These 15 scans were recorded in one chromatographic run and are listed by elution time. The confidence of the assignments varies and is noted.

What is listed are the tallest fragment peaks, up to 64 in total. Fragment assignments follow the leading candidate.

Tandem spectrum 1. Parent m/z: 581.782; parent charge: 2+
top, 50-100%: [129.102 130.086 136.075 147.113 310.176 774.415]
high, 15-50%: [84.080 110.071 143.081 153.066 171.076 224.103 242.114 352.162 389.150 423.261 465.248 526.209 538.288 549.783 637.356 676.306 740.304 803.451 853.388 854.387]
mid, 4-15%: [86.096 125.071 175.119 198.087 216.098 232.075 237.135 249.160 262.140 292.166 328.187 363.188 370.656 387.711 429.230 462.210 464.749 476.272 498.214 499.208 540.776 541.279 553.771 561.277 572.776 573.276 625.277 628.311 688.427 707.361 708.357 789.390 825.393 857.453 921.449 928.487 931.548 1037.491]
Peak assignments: y1 +K (147.113); y2 +Y (310.176); y3 +L (423.261); y4 +D (538.288); y5 +V (637.356); y6 +H (774.415); y6(2+) (387.711); y7 +M[Oxidation] (921.449); b2 +[Delta:H(2)C(2)]-GS (171.076); b3 +A (242.114); b4 +M[Oxidation] (389.150); b5 +H (526.209); b6 +V (625.277); b7 +D (740.304); b7(2+) (370.656); b8 +L (853.388); y1-H2O (129.102); y1-NH3 (130.086); y2-H2O (292.166); y7-CH4SO (857.453); y8-CH4SO (928.487); b2-H2O (153.066); b3-H2O (224.103); b5-CH4SO (462.210); b6-CH4SO (561.277); b7-CH4SO (676.306); b8-CH4SO (789.390); a2 (143.081); a5 (498.214); a8 (825.393); prec-CH4SO(2+) (549.783); prec-H2O(2+) (572.776); internal-HV (237.135); internal-VDL (328.187); internal-HVD (352.162); internal-HVDL (465.248); Imm-K-NH3 (84.080); Imm-L/I (86.096); Imm-H (110.071); Imm-Y (136.075); prec-H2O(2+) M+1 (573.276); b8 M+1 (854.387)
Proposed peptides:
1. [Delta:H(2)C(2)]-GSAM[Oxidation]HVDLYK, probability 85%
Modified residues: an acetaldehyde adduct on the N-terminus and oxidation on M4

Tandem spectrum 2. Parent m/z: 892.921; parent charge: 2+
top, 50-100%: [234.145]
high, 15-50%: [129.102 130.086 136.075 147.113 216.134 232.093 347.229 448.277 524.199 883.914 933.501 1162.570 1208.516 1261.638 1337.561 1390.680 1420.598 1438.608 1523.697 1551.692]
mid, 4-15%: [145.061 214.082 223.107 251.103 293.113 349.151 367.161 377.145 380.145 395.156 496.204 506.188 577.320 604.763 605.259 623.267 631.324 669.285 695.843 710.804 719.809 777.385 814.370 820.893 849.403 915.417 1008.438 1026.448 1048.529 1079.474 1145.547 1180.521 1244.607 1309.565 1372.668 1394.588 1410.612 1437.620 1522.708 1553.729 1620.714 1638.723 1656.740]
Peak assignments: y1 +K (147.113); y2 +S (234.145); y3 +L (347.229); y4 +T (448.277); y5 +Q[Deamidated] (577.320); y8 +RAE (933.501); y9 +D (1048.529); y10 +N (1162.570); y11 +V (1261.638); y11(2+) (631.324); y12 +E (1390.680); y12(2+) (695.843); y14(2+) +SY (820.893); y15(2+) +G (849.403); b2 +SG (145.061); b3 +S (232.093); b4 +Y (395.156); b5 +E (524.199); b6 +V (623.267); b9 +NDR (1008.438); b10 +A (1079.474); b11 +E (1208.516); b11(2+) (604.763); b12 +Q[Deamidated] (1337.561); b12(2+) (669.285); b13 +T (1438.608); b13(2+) (719.809); b14 +L (1551.692); b15 +S (1638.723); y1-H2O (129.102); y1-NH3 (130.086); y2-H2O (216.134); y10-NH3 (1145.547); y11-NH3 (1244.607); y12-H2O (1372.668); b3-H2O (214.082); b4-H2O (377.145); b5-H2O (506.188); b6-H2O (605.259); b13-H2O (1420.598); b13-H2O(2+) (710.804); b15-H2O (1620.714); a4 (367.161); a5 (496.204); a11 (1180.521); a12 (1309.565); a13 (1410.612); a14 (1523.697); prec-H2O(2+) (883.914); internal-SY-CO (223.107); internal-SY (251.103); internal-YE (293.113); internal-SYE (380.145); Imm-Y (136.075)
Proposed peptides:
1. SGSYEVNDRAEQ[Deamidated]TLSK, probability 99%
Modified residues: deamidation on Q12 | Molecular formula: C73H117N21O31

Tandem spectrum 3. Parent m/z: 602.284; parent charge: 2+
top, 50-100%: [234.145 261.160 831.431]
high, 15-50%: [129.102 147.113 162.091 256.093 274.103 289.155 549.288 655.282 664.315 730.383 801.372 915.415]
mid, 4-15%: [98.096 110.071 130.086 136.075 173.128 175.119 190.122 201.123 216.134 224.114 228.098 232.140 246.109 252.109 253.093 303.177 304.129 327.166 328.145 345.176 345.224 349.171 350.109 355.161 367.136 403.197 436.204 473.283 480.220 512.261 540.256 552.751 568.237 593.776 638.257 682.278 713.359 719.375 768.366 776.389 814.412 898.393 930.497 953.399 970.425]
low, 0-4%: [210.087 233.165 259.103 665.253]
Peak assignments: y1 +K (147.113); y2 +S (234.145); y3 +D (349.171); y4 +S (436.204); y5 +L (549.288); y6 +D (664.315); y7 +H (801.372); y8 +N (915.415); b2 +[Delta:H(2)C(2)]-VY (289.155); b3 +N (403.197); b4 +H (540.256); b5 +D (655.282); b5(2+) (328.145); b6 +L (768.366); b8 +SD (970.425); y1-H2O (129.102); y1-NH3 (130.086); y2-H2O (216.134); y8-NH3 (898.393); b5-NH3 (638.257); b8-NH3 (953.399); a1 (98.096); a2 (261.160); a4 (512.261); prec-NH3(2+) (593.776); internal-LS-CO (173.128); internal-LS (201.123); internal-NH-CO (224.114); internal-NH (252.109); internal-HD (253.093); internal-NHD (367.136); internal-NHDL (480.220); Imm-H (110.071); Imm-Y (136.075)
Proposed peptides:
1. [Delta:H(2)C(2)]-VYNHDLSDSK, probability 80%

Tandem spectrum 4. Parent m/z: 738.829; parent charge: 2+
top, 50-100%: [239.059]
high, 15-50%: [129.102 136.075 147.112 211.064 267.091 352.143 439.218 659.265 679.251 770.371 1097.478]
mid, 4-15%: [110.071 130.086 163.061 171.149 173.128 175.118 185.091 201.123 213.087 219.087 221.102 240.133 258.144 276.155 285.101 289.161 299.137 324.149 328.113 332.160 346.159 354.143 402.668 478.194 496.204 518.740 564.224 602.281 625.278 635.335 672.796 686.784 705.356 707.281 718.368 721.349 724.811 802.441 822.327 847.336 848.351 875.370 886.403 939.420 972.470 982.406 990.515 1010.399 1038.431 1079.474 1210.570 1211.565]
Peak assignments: no ion series assigned
Proposed peptides: no peptide assigned

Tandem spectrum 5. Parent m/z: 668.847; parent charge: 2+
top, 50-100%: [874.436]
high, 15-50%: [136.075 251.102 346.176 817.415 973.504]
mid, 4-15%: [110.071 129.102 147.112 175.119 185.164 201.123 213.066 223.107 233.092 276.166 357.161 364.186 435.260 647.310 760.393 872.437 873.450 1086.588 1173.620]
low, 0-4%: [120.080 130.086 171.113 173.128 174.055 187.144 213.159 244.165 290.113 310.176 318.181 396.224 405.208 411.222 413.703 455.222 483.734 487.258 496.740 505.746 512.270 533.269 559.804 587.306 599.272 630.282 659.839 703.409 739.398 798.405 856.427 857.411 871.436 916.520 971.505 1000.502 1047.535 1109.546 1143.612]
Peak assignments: y1 +R (175.119); y2 +T (276.166); y3 +Q[Deamidated] (405.208); y4 +Q (533.269); y5 +N (647.310); y6 +L (760.393); y7 +G (817.415); y8 +G (874.436); y9 +V (973.504); y9(2+) (487.258); y10 +L (1086.588); y11 +S (1173.620); b2 +YS (251.102); b3 +L (364.186); y5-NH3 (630.282); y8-H2O (856.427); y8-NH3 (857.411); b2-H2O (233.092); b3-H2O (346.176); a2 (223.107); prec-H2O(2+) (659.839); internal-GL (171.113); internal-SL-CO (173.128); internal-LV-CO (185.164); internal-SL (201.123); internal-LV (213.159); Imm-Y (136.075)
Proposed peptides:
1. YSLVGGLNQQ[Deamidated]TR, probability 95%
Modified residues: deamidation on Q10 | Molecular formula: C57H93N17O20

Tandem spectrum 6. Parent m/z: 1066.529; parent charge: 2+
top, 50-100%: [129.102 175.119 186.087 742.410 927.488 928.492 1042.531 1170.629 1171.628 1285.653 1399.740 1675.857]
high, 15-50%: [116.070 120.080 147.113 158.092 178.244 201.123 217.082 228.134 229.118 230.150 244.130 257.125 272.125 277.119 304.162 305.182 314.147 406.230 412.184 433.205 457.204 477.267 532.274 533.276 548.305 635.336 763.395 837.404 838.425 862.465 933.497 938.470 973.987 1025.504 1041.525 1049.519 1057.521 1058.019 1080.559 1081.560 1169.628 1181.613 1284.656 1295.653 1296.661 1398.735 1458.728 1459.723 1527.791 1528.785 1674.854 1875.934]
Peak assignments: y1 +K (147.113); y3 +GT (305.182); y4 +T (406.230); y5 +A (477.267); y6 +A (548.305); y7 +S (635.336); y8 +Q (763.395); y9 +V (862.465); y10 +A (933.497); y11 +F (1080.559); y12 +T (1181.613); y13 +N (1295.653); y14 +Y (1458.728); b2 +N[Deamidated]L (229.118); b7 (837.404); y1-H2O (129.102); y2-H2O (230.150); y11-NH3(2+) (532.274); a2 (201.123); prec-H2O(2+) (1057.521); prec-NH3(2+) (1058.019); internal-AAT (244.130); Imm-F (120.080); y11 M+1 (1081.560); y13 M+1 (1296.661)
Proposed peptides:
1. N[Deamidated]LTDTKYNTFAVQSAATGTK, probability 75%

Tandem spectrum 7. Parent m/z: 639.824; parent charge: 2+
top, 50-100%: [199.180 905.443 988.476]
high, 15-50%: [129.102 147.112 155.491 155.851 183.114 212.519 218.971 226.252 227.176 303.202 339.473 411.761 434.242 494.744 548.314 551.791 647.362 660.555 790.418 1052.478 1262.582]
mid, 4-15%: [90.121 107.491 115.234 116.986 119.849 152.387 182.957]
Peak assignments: y1 +K (147.112); y3 +GV (303.202); y4 +M (434.242); y6 +NV (647.362); y7 +E[Methyl] (790.418); y8 +D (905.443); y9 +M[Oxidation] (1052.478); b2 +LL (227.176); y1-H2O (129.102); y9-CH4SO (988.476); a2 (199.180)
Proposed peptides:
1. LLM[Oxidation]DE[Methyl]NVMGVK, probability 90%
Modified residues: oxidation on M3 and methylation on E5 | Molecular formula: C54H95N13O18S2

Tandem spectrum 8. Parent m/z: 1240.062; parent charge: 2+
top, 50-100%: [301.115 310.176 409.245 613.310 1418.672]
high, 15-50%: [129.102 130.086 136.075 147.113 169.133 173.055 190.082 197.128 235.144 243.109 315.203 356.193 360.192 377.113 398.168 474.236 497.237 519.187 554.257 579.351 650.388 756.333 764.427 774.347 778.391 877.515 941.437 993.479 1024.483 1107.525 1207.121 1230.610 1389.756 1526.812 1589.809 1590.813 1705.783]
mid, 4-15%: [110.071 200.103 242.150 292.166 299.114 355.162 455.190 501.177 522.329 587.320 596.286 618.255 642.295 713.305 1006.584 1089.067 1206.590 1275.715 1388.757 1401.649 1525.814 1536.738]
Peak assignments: y1 +K (147.113); y3 +PA (315.203); y6 +FW[Oxidation]N (778.391); y8 +SQ (993.479); y9 +N (1107.525); y10 +V (1206.590); y12 +PD (1418.672); y15 +ATD (1705.783); b3 +AAG (200.103); b6 +M[Oxidation]GD (519.187); b7 +V (618.255); b9 +GV (774.347); y1-H2O (129.102); y1-NH3 (130.086); y12-NH3 (1401.649); b6-CH4SO (455.190); b6-H2O (501.177); b7-CH4SO (554.257); b9-H2O (756.333); internal-GM[Oxidation]GD (377.113)
Proposed peptides:
1. AAGM[Oxidation]GDVGVATDPDVNSQFW[Oxidation]NPAK, probability 40%

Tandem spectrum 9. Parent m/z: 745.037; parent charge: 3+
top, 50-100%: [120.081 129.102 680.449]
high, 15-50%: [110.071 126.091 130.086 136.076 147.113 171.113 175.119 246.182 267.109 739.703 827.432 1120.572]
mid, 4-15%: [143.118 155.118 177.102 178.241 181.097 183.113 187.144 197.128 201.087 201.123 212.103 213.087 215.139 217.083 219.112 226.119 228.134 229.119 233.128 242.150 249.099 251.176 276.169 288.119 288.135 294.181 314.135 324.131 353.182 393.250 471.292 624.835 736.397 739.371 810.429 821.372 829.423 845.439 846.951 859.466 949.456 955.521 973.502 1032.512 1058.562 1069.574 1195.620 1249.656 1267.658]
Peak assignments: y1 +K (147.113); y2 +V (246.182); y3 +F (393.250); y3(2+) (197.128); y7 (827.432); y8 +K (955.521); y9 +N (1069.574); b1 +[Acetyl]-K (171.113); b2 +A (242.150); b7 (821.372); y1-H2O (129.102); y1-NH3 (130.086); b3-H2O (353.182); a1 (143.118); internal-EGT (288.119); Imm-F (120.081); Imm-Y (136.076)
Proposed peptides:
1. [Acetyl]-KAEGTYEETLNKSEAFFVK, probability 80%
2. K[Acetyl]AEGTYEETLNKSEAFFVK, probability 5%

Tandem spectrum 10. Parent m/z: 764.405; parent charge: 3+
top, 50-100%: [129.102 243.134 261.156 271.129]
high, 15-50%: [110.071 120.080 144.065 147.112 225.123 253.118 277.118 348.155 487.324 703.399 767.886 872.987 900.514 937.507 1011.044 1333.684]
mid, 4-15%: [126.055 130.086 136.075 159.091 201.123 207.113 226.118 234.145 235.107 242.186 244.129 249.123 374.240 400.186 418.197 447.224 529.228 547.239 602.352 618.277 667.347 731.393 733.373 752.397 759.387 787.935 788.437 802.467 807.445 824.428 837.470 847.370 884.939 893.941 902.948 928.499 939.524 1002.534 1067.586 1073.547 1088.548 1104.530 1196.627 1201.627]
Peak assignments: y1 +K (147.112); y2 +N (261.156); y3 +I (374.240); y4 +L (487.324); y5 +D (602.352); y6 +T (703.399); y7 +V (802.467); y8 +H (939.524); y9 +Q (1067.586); y10 +E (1196.627); y11 +H (1333.684); y11(2+) (667.347); y12(2+) +K (731.393); y13(2+) +L (787.935); y14(2+) +V (837.470); y15(2+) +A (872.987); y16(2+) +E (937.507); y17(2+) +F (1011.044); b2 +[Acetyl]-EV (271.129); b3 +F (418.197); b4 +E (547.239); b5 +A (618.277); b15(2+) (902.948); y1-H2O (129.102); y1-NH3 (130.086); y2-NH3 (244.129); y16-H2O(2+) (928.499); y17-NH3(2+) (1002.534); b2-H2O (253.118); b3-H2O (400.186); b4-H2O (529.228); b15-H2O(2+) (893.941); a1 (144.065); a2 (243.134); internal-VT (201.123); internal-LK (242.186); internal-FE-CO (249.123); internal-FE (277.118); internal-FEA (348.155); internal-VFEA (447.224); Imm-H (110.071); Imm-F (120.080); y13(2+) M+1 (788.437)
Proposed peptides:
1. [Acetyl]-EVFEAVLKHEQHVTDLINK, probability 65%

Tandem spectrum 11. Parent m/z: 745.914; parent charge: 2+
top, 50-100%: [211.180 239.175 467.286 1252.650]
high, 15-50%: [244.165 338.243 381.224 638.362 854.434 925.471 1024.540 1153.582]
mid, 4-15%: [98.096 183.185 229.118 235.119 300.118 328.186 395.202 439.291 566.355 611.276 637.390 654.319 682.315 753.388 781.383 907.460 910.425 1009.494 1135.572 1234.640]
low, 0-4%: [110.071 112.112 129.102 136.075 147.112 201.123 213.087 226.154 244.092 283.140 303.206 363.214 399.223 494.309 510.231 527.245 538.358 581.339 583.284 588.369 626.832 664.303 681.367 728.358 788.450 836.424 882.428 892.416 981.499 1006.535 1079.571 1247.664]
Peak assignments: y1 +K (147.112); y2 +P (244.165); y3 +H (381.224); y4 +I (494.309); y5 +S (581.339); y6 +G (638.362); y7 +D (753.388); y8 +T (854.434); y9 +A (925.471); y10 +V (1024.540); y11 +E (1153.582); y12 +V (1252.650); y12(2+) (626.832); b2 +[Delta:H(2)C(2)]-LV (239.175); b3 +V (338.243); b4 +E (467.286); b5 +V (566.355); b6 +A (637.390); b12 (1247.664); y1-H2O (129.102); y2-H2O (226.154); y3-H2O (363.214); y8-H2O (836.424); y9-H2O (907.460); y10-H2O (1006.535); y11-H2O (1135.572); y12-H2O (1234.640); a1 (112.112); a2 (211.180); a4 (439.291); a5 (538.358); internal-SI (201.123); internal-VE (229.118); internal-HP (235.119); internal-VVE (328.186); internal-GSIH (395.202); internal-VEVA (399.223); Imm-H (110.071)
Proposed peptides:
1. [Delta:H(2)C(2)]-LVVEVATDGSIHPK, probability 85%
Modified residues: an acetaldehyde adduct on the N-terminus

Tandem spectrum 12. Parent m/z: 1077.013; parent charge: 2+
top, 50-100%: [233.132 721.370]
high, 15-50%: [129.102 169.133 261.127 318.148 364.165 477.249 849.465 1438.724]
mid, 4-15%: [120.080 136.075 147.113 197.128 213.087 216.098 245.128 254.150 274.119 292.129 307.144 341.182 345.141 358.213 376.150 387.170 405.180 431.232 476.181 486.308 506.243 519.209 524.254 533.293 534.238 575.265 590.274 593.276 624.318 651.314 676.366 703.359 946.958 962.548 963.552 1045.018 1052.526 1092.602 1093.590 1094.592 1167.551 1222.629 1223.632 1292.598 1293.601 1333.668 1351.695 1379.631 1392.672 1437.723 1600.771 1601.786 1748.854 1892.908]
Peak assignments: y1 +K (147.113); y2 +C[Carbamidomethyl] (307.144); y3 +G (364.165); y4 +I (477.249); y5 +F (624.318); y6 +P (721.370); y7 +K (849.465); y8 +L (962.548); y9 +M (1093.590); y10 +E (1222.629); y14 (1748.854); y16 +GS (1892.908); y16(2+) (946.958); b2 +M[Oxidation]I (261.127); b3 +G (318.148); b4 +S (405.180); y1-H2O (129.102); y11-H2O (1333.668); b2-CH4SO (197.128); b3-CH4SO (254.150); b4-CH4SO (341.182); b4-H2O (387.170); b5-H2O (534.238); b6-CH4SO (651.314); a2 (233.132); prec-CH4SO(2+) (1045.018); internal-PF (245.128); internal-GSF-H2O (274.119); internal-GSF (292.129); internal-PFI (358.213); internal-LKPF (486.308); internal-PFIGC[Carbamidomethyl] (575.265); Imm-F (120.080); Imm-Y (136.075); y8 M+1 (963.552); y9 M+1 (1094.592)
Proposed peptides:
1. M[Oxidation]IGSFYSQ[Deamidated]EMLKPFIGC[Carbamidomethyl]K, probability 95%
Modified residues: oxidation on M1, deamidation on Q8 and carbamidomethylation on C17 | Molecular formula: C97H149N21O28S3

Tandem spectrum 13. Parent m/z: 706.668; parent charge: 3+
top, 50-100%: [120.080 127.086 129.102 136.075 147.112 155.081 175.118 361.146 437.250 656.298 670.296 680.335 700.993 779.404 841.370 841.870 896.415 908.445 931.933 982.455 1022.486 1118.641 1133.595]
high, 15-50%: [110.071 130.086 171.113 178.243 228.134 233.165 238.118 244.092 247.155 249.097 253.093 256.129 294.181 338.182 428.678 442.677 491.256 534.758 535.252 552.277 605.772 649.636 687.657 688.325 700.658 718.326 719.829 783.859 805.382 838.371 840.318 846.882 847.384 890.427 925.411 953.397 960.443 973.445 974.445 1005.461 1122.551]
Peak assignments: y1 +R (175.118); y2 +Y (338.182); y3 +V (437.250); y4 +D (552.277); y5 +Q (680.335); y6 +V (779.404); y7 +E (908.445); y8 +N (1022.486); y13(2+) (846.882); y14(2+) +V (896.415); y15(2+) +A (931.933); y16(2+) +T (982.455); y17(3+) +P (687.657); b2 +GP (155.081); b3 +T (256.129); y4-NH3 (535.252); y7-H2O (890.427); y8-NH3 (1005.461); y13-NH3(2+) (838.371); y16-H2O(2+) (973.445); b3-H2O (238.118); a2 (127.086); a3 (228.134); prec-H2O(3+) (700.658); prec-NH3(3+) (700.993); internal-AV (171.113); internal-NE (244.092); Imm-Y (136.075); y13(2+) M+1 (847.384)
Proposed peptides:
1. GPTAVQEYIVNEVQDVYR, carrying a potassium ion in place of a proton (+37.956 Da) at an undetermined site, probability 90%

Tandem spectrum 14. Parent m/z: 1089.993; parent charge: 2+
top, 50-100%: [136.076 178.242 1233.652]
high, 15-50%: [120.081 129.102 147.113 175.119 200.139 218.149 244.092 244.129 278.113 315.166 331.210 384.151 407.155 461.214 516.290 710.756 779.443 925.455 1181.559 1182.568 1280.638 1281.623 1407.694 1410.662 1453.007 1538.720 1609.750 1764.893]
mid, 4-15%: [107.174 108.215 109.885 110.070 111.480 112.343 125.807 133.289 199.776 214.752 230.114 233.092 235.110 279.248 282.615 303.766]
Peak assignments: y1 +R (175.119); y3 +GV (331.210); y5 +AN (516.290); y8 +FFD (925.455); y10 +QQ[Deamidated] (1182.568); y11 +V (1281.623); y12 +E (1410.662); y13 +Q (1538.720); y14 +A (1609.750); b2 +YN (278.113); b3 +E (407.155); Imm-F (120.081); Imm-Y (136.076)
Proposed peptides:
1. YNEYAQEVQQ[Deamidated]FFDANGVR, probability 55%
2. YNEYAQEVQ[Deamidated]QFFDANGVR, probability 45%

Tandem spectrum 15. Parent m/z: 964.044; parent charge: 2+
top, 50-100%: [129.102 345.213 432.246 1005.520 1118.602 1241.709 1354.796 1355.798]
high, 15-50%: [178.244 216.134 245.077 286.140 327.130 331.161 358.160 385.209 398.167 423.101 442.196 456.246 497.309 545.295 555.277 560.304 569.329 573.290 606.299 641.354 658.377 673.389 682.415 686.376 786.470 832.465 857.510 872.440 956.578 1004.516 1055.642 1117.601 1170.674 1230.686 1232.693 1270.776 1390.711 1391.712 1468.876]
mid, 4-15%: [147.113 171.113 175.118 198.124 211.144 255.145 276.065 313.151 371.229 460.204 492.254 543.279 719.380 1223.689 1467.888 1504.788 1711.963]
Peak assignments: y1 +K (147.113); y3 +PT (345.213); y4 +S (432.246); y5 +Q (560.304); y6 +L (673.389); y7 +L (786.470); y8 +A (857.510); y9 +V (956.578); y10 +V (1055.642); y11 +D (1170.674); y12 +A (1241.709); y13 +I (1354.796); y14 +L (1467.888); y16 +N[Deamidated]E (1711.963); b2 +SK (216.134); b3 +N[Deamidated] (331.161); b4 +E (460.204); b5 +L (573.290); b6 +I (686.376); b8 +AD (872.440); y1-H2O (129.102); y5-NH3 (543.279); b2-H2O (198.124); b3-H2O (313.151); b4-H2O (442.196); b5-H2O (555.277); a5 (545.295); a6 (658.377); internal-VA (171.113); internal-N[Deamidated]E (245.077); internal-ADV (286.140); internal-N[Deamidated]EL (358.160); internal-ADVV (385.209); y13 M+1 (1355.798)
Proposed peptides:
1. SKN[Deamidated]ELIADVVALLQSPTK, probability 99%
Modified residues: deamidation on N3 | Molecular formula: C85H147N21O29

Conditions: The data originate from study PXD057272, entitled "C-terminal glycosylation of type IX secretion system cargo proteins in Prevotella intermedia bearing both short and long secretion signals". The sample material stems from Prevotella intermedia ATCC 25611 = DSM 20706. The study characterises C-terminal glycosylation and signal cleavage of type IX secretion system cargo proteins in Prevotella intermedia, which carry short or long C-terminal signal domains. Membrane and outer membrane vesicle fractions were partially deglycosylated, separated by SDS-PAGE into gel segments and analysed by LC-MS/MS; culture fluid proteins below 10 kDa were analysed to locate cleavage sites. Experimental condition: strain: ATCC 25611; medium: brain-heart infusion and tryptic soy broth with hemin, vitamin K and cysteine; time: 24 h growth. Proteins were cut into peptides with trypsin. MS/MS acquired on Orbitrap Fusion Lumos.